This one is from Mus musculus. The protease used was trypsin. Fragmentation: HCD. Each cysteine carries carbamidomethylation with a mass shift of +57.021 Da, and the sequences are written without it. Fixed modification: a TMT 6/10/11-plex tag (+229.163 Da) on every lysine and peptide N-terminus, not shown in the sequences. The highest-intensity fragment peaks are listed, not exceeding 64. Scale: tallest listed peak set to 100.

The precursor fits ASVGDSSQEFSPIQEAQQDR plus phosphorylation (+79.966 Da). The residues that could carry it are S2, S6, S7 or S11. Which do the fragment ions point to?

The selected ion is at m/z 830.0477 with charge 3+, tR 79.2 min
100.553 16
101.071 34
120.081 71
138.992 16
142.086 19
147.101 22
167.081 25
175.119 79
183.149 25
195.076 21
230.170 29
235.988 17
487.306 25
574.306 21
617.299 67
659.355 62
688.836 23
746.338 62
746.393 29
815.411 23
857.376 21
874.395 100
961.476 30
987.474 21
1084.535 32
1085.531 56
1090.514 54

A modification at S11 accounts for b8 at 961.476 and b9 at 1090.514, whereas one at S7 does not. For b6 at 746.393, b8 at 961.476 and b9 at 1090.514, S11 gives a match and placement on S6 gives none. Supporting ion data: b5 at 659.355, b8 at 961.476 and b9 at 1090.514. Fit: S11, not S2. The modification is assigned to S11: ASVGDSSQEFS[+79.9663]PIQEAQQDR.

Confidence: 99%
What each peak is: {"101.071": "immonium Q", "120.081": "immonium F", "175.119": "y1", "230.170": "whole tag", "487.306": "b3", "617.299": "y5", "659.355": "b5", "746.338": "y6", "746.393": "b6", "815.411": "b7-H2O", "857.376": "y7-NH3", "874.395": "y7", "961.476": "b8", "987.474": "y8", "1084.535": "y9", "1090.514": "b9"}